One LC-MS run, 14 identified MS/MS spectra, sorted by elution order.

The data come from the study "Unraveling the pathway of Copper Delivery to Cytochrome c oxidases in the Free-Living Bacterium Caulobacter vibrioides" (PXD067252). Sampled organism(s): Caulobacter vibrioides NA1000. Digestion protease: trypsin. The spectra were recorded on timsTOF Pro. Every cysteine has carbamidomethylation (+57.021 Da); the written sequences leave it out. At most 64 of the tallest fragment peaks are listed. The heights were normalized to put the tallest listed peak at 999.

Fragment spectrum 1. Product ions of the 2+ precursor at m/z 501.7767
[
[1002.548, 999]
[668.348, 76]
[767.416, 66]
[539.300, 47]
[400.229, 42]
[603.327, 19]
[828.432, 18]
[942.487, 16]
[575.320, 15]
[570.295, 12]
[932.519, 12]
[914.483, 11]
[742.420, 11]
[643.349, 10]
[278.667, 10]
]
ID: AFVERPQR
Assignment confidence: 90%
Mods: none | Elemental formula: C44H71N15O12 | Monoisotopic mass: 1001.5407 Da | Backbone bonds with an ion: 3 of 7 | Protein: Regulatory protein VirG (CCNA_01240, A0A0H3C6V8) | Taxon: Caulobacter vibrioides | Neutral mass: 1001.539 Da
Peaks accounted for: 1002.548 -> precursor, 668.348 -> y5-17, 767.416 -> y6-17, 539.300 -> y4-17, 400.229 -> y3, 603.327 -> b5, 828.432 -> b7, 914.483 -> y7-17, 278.667 -> y4^2+

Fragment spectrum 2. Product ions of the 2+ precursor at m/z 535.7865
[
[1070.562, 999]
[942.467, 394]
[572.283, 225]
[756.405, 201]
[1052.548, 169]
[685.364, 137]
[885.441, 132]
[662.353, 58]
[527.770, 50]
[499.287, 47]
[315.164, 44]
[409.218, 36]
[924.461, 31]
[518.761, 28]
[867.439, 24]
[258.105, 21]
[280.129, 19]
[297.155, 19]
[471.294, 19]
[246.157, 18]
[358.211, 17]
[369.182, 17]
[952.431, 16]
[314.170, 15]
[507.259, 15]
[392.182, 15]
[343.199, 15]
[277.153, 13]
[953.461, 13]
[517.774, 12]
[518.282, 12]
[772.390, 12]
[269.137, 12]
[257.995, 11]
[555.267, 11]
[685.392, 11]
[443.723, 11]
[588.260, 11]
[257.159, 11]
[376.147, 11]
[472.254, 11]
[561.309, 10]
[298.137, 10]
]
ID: KGEALYYAR
Assignment confidence: 99%
Mods: none | Elemental formula: C49H75N13O14 | Monoisotopic mass: 1069.5556 Da | Backbone bonds with an ion: 7 of 8 | Protein: Holdfast attachment protein (hfaE, A0A0H3C9U6) | Taxon: Caulobacter vibrioides | Neutral mass: 1069.558 Da
Peaks accounted for: 1070.562 -> precursor, 942.467 -> y8, 572.283 -> y4, 756.405 -> y6, 685.364 -> y5, 885.441 -> y7, 662.353 -> b6, 499.287 -> b5, 315.164 -> b3, 409.218 -> y3, 924.461 -> y8-18, 867.439 -> y7-18, 297.155 -> b3-18, 471.294 -> a5, 246.157 -> y2, 369.182 -> b4-17, 314.170 -> internal EAL, 277.153 -> internal LY, 555.267 -> y4-17, 298.137 -> b3-17

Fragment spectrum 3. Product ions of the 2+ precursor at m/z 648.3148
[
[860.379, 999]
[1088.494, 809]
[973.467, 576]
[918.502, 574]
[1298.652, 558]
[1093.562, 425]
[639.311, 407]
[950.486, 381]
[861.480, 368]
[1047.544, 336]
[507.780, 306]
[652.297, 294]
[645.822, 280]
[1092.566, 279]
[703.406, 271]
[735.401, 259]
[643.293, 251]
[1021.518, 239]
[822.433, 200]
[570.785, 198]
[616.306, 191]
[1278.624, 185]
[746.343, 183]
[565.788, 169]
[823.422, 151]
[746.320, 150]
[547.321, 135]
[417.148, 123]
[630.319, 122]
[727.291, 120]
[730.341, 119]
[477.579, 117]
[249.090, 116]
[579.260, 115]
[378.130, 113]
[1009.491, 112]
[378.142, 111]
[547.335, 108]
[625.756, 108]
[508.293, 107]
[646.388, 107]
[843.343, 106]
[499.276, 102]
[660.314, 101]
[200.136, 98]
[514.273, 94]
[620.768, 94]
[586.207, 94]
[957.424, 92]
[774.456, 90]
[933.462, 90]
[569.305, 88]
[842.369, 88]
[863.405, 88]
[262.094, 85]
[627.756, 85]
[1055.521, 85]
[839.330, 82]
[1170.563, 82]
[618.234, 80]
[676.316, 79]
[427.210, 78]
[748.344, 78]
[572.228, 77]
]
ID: M[Oxidation]TEGSAGVSATLR
Assignment confidence: 99%
Mods: oxidation on M1 | Elemental formula: C51H90N16O21S | Monoisotopic mass: 1294.6187 Da | Backbone bonds with an ion: 6 of 12 | Protein: Conserved transmembrane protein (CCNA_02679, A0A0H3CCQ7) | Taxon: Caulobacter vibrioides | Neutral mass: 1294.615 Da
Peaks accounted for: 918.502 -> y10, 639.311 -> precursor-18^2+, 861.480 -> y9, 1047.544 -> y11, 703.406 -> y7, 547.321 -> y5, 417.148 -> b4-18, 249.090 -> b2, 378.130 -> b3, 646.388 -> y6

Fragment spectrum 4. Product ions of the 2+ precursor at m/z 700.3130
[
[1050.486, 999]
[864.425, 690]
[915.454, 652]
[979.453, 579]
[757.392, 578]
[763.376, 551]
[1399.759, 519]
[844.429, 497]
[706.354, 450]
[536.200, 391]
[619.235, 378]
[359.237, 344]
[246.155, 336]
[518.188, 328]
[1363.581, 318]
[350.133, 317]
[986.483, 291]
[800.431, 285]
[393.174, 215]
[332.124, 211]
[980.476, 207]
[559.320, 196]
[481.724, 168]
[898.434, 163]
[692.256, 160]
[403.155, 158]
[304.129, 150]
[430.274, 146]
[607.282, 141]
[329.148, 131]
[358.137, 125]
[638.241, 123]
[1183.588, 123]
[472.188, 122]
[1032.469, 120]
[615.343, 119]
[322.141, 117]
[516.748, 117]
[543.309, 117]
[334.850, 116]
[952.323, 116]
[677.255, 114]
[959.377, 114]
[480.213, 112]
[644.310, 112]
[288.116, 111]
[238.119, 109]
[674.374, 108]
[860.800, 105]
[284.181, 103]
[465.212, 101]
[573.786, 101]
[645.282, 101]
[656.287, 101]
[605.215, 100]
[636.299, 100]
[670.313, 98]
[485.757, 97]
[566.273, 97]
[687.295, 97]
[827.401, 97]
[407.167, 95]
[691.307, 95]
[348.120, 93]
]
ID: EGYADTGM[Oxidation]EAIAR
Assignment confidence: 99%
Mods: oxidation on M8 | Elemental formula: C57H90N16O23S | Monoisotopic mass: 1398.6085 Da | Backbone bonds with an ion: 10 of 12 | Protein: TetR-family transcriptional regulator (CCNA_00967, A0A0H3C628) | Taxon: Caulobacter vibrioides | Neutral mass: 1398.611 Da
Peaks accounted for: 1050.486 -> y10, 864.425 -> y8, 915.454 -> y9-64, 979.453 -> y9, 763.376 -> y7, 706.354 -> y6, 536.200 -> b5, 619.235 -> b6-18, 359.237 -> y3, 246.155 -> y2, 518.188 -> b5-18, 350.133 -> b3, 986.483 -> y10-64, 800.431 -> y8-64, 332.124 -> b3-18, 559.320 -> y5, 481.724 -> y9-17^2+, 403.155 -> b4-18, 430.274 -> y4, 607.282 -> y11^2+, 1032.469 -> y10-18, 322.141 -> a3, 516.748 -> y10-18^2+, 952.323 -> b9-18, 288.116 -> internal ADT, 691.307 -> precursor-18^2+, 348.120 -> internal M[Oxidation]EA

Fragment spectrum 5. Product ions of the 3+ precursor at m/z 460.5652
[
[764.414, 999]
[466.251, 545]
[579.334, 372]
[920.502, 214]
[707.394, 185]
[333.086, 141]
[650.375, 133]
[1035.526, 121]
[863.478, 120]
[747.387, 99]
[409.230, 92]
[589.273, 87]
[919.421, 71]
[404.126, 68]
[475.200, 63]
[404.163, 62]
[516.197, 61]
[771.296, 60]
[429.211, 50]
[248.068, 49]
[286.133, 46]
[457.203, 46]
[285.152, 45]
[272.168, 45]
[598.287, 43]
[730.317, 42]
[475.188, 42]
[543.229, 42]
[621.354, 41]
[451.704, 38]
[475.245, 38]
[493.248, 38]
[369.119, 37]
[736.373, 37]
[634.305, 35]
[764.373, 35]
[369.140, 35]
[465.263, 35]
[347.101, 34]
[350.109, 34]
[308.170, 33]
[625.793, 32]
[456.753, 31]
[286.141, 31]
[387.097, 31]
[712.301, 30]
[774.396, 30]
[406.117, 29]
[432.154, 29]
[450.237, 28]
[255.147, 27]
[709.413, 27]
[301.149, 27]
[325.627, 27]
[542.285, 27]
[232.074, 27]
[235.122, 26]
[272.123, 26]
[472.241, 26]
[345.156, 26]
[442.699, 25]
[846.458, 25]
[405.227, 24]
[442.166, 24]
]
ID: IACDGVGGALGHPR
Assignment confidence: 99%
Mods: only the fixed ones | Elemental formula: C57H94N20O18S | Monoisotopic mass: 1378.6776 Da | Backbone bonds with an ion: 11 of 13 | Protein: Zinc-finger domain protein (CCNA_00189, A0A0H3C5C9) | Taxon: Caulobacter vibrioides | Neutral mass: 1378.674 Da
Peaks accounted for: 764.414 -> y8, 466.251 -> y4, 579.334 -> y5, 920.502 -> y10, 707.394 -> y7, 333.086 -> internal CDG, 650.375 -> y6, 1035.526 -> y11, 863.478 -> y9, 747.387 -> y8-17, 409.230 -> y3, 589.273 -> y12-18^2+, 404.126 -> internal ACDG, 272.168 -> y2, 598.287 -> y12^2+, 730.317 -> b8, 347.101 -> internal ACD, 308.170 -> internal LGH, 712.301 -> b8-18, 432.154 -> internal CDGV, 255.147 -> y2-17, 232.074 -> internal AC, 272.123 -> internal DGV, 345.156 -> b3, 846.458 -> y9-17

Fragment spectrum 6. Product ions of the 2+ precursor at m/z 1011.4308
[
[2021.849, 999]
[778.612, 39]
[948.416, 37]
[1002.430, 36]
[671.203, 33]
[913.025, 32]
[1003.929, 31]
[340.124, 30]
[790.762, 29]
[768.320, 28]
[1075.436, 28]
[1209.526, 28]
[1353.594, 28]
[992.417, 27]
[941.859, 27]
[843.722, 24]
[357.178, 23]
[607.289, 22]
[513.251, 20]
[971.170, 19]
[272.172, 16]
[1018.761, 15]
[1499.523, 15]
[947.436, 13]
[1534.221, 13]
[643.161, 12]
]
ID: GGGGPDVEGSFDPDQTM[Oxidation]SPR
Assignment confidence: 90%
Mods: oxidation on M17 | Elemental formula: C82H124N24O34S | Monoisotopic mass: 2020.8432 Da | Backbone bonds with an ion: 5 of 19 | Protein: 3-oxoacyl-[acyl-carrier-protein] synthase 2 (CCNA_01750, A0A0H3CA77) | Taxon: Caulobacter vibrioides | Neutral mass: 2020.847 Da
Peaks accounted for: 2021.849 -> precursor, 1002.430 -> precursor-18^2+, 1075.436 -> b12, 1209.526 -> y10, 1353.594 -> y12, 607.289 -> y5, 272.172 -> y2, 947.436 -> y8

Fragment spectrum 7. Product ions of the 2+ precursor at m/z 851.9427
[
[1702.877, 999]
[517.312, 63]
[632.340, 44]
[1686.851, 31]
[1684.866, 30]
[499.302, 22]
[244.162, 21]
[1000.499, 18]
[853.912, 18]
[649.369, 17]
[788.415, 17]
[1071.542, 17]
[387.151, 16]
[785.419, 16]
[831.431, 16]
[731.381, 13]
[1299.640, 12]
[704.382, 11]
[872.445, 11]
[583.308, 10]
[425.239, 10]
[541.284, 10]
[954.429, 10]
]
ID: AGFKLDAQSEINANPK
Assignment confidence: 90%
Mods: none | Elemental formula: C74H119N21O25 | Monoisotopic mass: 1701.8686 Da | Backbone bonds with an ion: 7 of 15 | Protein: Methyltransferase (CCNA_02340, A0A0H3CA74) | Taxon: Caulobacter vibrioides | Neutral mass: 1701.871 Da
Peaks accounted for: 1702.877 -> precursor, 517.312 -> b5, 632.340 -> b6, 499.302 -> b5-18, 244.162 -> y2, 1000.499 -> y9, 1071.542 -> y10, 785.419 -> y7, 831.431 -> b8, 1299.640 -> y12, 872.445 -> y8

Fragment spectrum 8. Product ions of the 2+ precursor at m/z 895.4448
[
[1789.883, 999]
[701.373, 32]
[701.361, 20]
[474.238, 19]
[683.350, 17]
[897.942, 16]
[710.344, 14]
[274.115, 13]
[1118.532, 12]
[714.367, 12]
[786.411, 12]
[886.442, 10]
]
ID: GFSAPVNLSTDARPSDR
Assignment confidence: 90%
Mods: none | Elemental formula: C75H120N24O27 | Monoisotopic mass: 1788.8755 Da | Backbone bonds with an ion: 4 of 16 | Protein: Aminopeptidase N (pepN, P37893) | Taxon: Caulobacter vibrioides | Neutral mass: 1788.875 Da
Peaks accounted for: 1789.883 -> precursor, 701.373 -> y6, 474.238 -> y4, 683.350 -> y6-18, 274.115 -> b3-18, 714.367 -> y13^2+, 786.411 -> b8, 886.442 -> precursor-18^2+

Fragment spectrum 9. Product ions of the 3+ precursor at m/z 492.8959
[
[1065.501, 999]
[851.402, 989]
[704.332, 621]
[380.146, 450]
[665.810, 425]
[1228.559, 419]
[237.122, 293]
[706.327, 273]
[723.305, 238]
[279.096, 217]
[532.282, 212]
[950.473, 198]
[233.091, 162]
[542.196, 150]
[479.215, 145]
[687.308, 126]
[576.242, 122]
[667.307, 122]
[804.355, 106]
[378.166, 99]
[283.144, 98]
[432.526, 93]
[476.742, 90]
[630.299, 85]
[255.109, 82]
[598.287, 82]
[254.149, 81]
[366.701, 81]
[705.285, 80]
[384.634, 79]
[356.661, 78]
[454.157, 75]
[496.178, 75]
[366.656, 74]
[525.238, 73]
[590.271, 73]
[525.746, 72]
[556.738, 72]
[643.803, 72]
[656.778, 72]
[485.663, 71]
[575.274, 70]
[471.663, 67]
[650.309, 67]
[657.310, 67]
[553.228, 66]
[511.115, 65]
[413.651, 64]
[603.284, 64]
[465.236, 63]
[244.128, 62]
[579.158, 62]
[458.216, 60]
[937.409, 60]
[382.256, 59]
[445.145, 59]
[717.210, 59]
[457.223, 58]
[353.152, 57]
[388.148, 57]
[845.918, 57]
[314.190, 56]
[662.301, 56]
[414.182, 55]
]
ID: TFYDLWDTPYR
Assignment confidence: 90%
Mods: none | Elemental formula: C71H93N15O20 | Monoisotopic mass: 1475.6721 Da | Backbone bonds with an ion: 3 of 10 | Protein: Glycosyltransferase (CCNA_01065, A0A0H3C5G2) | Taxon: Caulobacter vibrioides | Neutral mass: 1475.666 Da
Peaks accounted for: 1065.501 -> y8, 1228.559 -> y9, 950.473 -> y7

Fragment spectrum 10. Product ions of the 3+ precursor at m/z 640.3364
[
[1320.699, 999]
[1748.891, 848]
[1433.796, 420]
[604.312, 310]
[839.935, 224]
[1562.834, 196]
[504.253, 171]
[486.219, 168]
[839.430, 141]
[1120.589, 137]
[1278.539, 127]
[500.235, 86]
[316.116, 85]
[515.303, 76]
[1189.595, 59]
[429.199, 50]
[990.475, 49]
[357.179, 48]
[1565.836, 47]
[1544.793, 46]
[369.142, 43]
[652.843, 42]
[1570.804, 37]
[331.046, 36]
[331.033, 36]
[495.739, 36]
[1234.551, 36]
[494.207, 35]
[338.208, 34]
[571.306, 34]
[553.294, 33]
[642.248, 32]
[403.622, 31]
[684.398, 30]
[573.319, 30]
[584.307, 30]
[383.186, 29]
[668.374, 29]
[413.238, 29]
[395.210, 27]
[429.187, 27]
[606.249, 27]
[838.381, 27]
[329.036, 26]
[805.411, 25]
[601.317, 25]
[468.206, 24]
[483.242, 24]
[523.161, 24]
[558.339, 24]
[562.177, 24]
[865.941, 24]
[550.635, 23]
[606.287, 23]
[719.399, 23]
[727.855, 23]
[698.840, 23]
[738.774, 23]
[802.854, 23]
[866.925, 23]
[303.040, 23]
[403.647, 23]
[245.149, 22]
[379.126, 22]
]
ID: AVADEILSLPEHERPSR
Assignment confidence: 99%
Mods: none | Elemental formula: C82H135N25O28 | Monoisotopic mass: 1917.9908 Da | Backbone bonds with an ion: 9 of 16 | Protein: Phosphoglycerate mutase (CCNA_02044, A0A0H3CAZ1) | Taxon: Caulobacter vibrioides | Neutral mass: 1917.987 Da
Peaks accounted for: 1320.699 -> y11, 1748.891 -> y15, 1433.796 -> y12, 604.312 -> y10^2+, 839.935 -> y14^2+ 13C, 1562.834 -> y13, 504.253 -> y8^2+, 486.219 -> b5, 839.430 -> y14^2+, 1120.589 -> y9, 316.116 -> internal ADE, 515.303 -> y4, 429.199 -> internal ADEI, 990.475 -> y8-17, 357.179 -> b4, 495.739 -> y8-17^2+, 468.206 -> b5-18, 865.941 -> y15-18^2+

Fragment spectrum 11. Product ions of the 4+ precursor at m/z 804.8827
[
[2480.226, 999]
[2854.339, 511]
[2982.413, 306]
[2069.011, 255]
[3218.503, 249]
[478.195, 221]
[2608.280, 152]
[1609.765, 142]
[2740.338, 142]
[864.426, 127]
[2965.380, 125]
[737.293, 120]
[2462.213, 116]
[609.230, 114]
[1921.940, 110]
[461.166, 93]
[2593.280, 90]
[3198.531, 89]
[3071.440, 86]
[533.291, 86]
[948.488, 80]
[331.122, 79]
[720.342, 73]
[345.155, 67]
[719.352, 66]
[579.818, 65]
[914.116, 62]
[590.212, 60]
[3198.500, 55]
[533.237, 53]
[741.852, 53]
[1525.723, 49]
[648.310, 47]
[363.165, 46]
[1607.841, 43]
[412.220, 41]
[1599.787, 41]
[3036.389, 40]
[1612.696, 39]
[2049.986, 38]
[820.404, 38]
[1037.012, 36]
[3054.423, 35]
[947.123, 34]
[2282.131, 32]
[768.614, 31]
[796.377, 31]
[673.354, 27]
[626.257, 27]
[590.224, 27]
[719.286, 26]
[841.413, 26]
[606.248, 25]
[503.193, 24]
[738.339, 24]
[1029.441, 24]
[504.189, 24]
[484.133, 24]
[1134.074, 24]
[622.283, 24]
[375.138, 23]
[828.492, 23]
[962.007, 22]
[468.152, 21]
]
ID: FSQDMQPTNVFGGKDGYGEPIKTADGGIMR
Assignment confidence: 90%
Mods: none | Elemental formula: C139H214N38O46S2 | Monoisotopic mass: 3215.5016 Da | Backbone bonds with an ion: 14 of 29 | Protein: TonB-dependent receptor (CCNA_00210, A0A0H3C4Q2) | Taxon: Caulobacter vibrioides | Neutral mass: 3215.502 Da
Peaks accounted for: 2480.226 -> y24, 2854.339 -> y27, 2982.413 -> y28, 2069.011 -> y20, 478.195 -> b4, 2608.280 -> y25, 2965.380 -> y28-17, 737.293 -> b6, 2462.213 -> y24-18, 609.230 -> b5, 1921.940 -> y19, 461.166 -> b4-17, 533.291 -> y5, 948.488 -> y9, 331.122 -> internal SQD, 345.155 -> b3-18, 719.352 -> y7, 579.818 -> y11^2+, 648.310 -> y6, 363.165 -> b3, 412.220 -> internal PTNV, 820.404 -> y8, 2282.131 -> y22, 719.286 -> b6-18, 503.193 -> internal QDMQ

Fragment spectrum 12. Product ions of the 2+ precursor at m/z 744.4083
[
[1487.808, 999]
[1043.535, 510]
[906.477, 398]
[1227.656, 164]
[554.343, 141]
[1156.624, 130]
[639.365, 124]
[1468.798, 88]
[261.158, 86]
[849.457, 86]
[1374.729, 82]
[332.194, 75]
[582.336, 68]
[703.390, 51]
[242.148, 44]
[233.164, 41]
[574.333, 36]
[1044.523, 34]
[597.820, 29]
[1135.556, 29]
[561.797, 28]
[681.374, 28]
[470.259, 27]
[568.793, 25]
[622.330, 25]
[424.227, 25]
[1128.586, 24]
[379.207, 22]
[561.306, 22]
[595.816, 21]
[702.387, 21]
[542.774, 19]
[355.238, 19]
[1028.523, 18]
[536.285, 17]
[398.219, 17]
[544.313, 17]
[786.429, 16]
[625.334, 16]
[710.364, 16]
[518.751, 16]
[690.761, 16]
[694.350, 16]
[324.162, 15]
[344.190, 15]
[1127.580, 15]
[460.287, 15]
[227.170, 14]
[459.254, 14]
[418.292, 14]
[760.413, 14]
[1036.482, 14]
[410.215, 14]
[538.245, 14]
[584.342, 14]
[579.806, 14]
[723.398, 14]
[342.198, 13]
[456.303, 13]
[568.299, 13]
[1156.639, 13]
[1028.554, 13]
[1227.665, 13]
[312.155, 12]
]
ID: LFALHGFQNVSVR
Assignment confidence: 99%
Mods: none | Elemental formula: C69H106N20O17 | Monoisotopic mass: 1486.8045 Da | Backbone bonds with an ion: 10 of 12 | Protein: TetR-family transcriptional regulator (CCNA_02161, A0A0H3C9Q1) | Taxon: Caulobacter vibrioides | Neutral mass: 1486.802 Da
Peaks accounted for: 1487.808 -> precursor, 1043.535 -> y9, 906.477 -> y8, 1227.656 -> y11, 554.343 -> a5, 1156.624 -> y10, 639.365 -> b6, 261.158 -> b2, 849.457 -> y7, 1374.729 -> y12, 332.194 -> b3, 582.336 -> b5, 233.164 -> a2, 574.333 -> y5, 379.207 -> internal ALHG, 702.387 -> y6, 1028.523 -> b9, 786.429 -> b7, 344.190 -> y3-17, 1127.580 -> b10, 460.287 -> y4

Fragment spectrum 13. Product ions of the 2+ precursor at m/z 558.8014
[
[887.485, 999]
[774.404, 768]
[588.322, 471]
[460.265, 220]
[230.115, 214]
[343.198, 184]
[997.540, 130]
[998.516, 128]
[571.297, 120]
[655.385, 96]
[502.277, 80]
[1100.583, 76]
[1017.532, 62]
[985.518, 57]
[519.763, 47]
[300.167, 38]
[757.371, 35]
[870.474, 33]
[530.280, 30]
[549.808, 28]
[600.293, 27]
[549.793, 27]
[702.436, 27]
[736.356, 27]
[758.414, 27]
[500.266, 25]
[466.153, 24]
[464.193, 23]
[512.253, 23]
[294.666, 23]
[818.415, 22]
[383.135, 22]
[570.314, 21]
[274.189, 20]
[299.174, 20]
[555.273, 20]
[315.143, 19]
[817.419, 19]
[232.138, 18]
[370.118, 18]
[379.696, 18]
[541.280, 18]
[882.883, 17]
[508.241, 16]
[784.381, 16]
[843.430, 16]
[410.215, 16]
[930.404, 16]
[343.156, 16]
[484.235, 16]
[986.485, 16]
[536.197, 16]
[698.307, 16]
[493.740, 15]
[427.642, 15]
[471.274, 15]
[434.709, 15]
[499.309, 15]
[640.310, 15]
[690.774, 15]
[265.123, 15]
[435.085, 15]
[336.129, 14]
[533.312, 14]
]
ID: TQLWQWVR
Assignment confidence: 99%
Mods: none | Elemental formula: C53H77N15O12 | Monoisotopic mass: 1115.5876 Da | Backbone bonds with an ion: 5 of 7 | Protein: Malate synthase (CCNA_01843, A0A0H3C7J5) | Taxon: Caulobacter vibrioides | Neutral mass: 1115.588 Da
Peaks accounted for: 887.485 -> y6, 774.404 -> y5, 588.322 -> y4, 460.265 -> y3, 230.115 -> b2, 343.198 -> b3, 998.516 -> y7-17, 571.297 -> y4-17, 757.371 -> y5-17, 870.474 -> y6-17, 600.293 -> internal WQWV, 549.793 -> precursor-18^2+, 512.253 -> b4-17, 294.666 -> y4^2+, 570.314 -> y4-18, 274.189 -> y2, 315.143 -> internal WQ, 843.430 -> b6, 640.310 -> b5-17

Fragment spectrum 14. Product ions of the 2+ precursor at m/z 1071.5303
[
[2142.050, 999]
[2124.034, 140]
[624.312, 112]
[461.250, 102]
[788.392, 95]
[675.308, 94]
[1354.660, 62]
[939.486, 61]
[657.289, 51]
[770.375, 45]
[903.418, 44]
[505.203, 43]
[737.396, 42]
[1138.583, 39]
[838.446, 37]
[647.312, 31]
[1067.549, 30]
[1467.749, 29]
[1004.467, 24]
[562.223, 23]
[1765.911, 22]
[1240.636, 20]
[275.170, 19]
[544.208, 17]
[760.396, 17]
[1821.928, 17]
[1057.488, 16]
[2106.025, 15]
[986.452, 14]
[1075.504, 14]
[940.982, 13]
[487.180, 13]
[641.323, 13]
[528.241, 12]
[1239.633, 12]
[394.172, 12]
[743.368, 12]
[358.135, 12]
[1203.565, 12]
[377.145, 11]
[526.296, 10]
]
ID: FDGGQGLIDTAQTTLYWQK
Assignment confidence: 99%
Mods: none | Elemental formula: C97H144N24O31 | Monoisotopic mass: 2141.0429 Da | Backbone bonds with an ion: 14 of 18 | Protein: TonB-dependent outer membrane channel HutA (hutA, A0A0H3CA06) | Taxon: Caulobacter vibrioides | Neutral mass: 2141.046 Da
Peaks accounted for: 2142.050 -> precursor, 624.312 -> y4, 461.250 -> y3, 788.392 -> b8, 675.308 -> b7, 1354.660 -> y11, 939.486 -> y7, 770.375 -> b8-18, 903.418 -> b9, 505.203 -> b5, 737.396 -> y5, 1138.583 -> y9, 838.446 -> y6, 647.312 -> a7, 1067.549 -> y8, 1467.749 -> y12, 1004.467 -> b10, 562.223 -> b6, 1765.911 -> y15, 275.170 -> y2, 544.208 -> b6-18, 760.396 -> a8, 1057.488 -> b11-18, 986.452 -> b10-18, 1075.504 -> b11, 1239.633 -> y10, 358.135 -> internal DGGQ, 1203.565 -> b12, 377.145 -> b4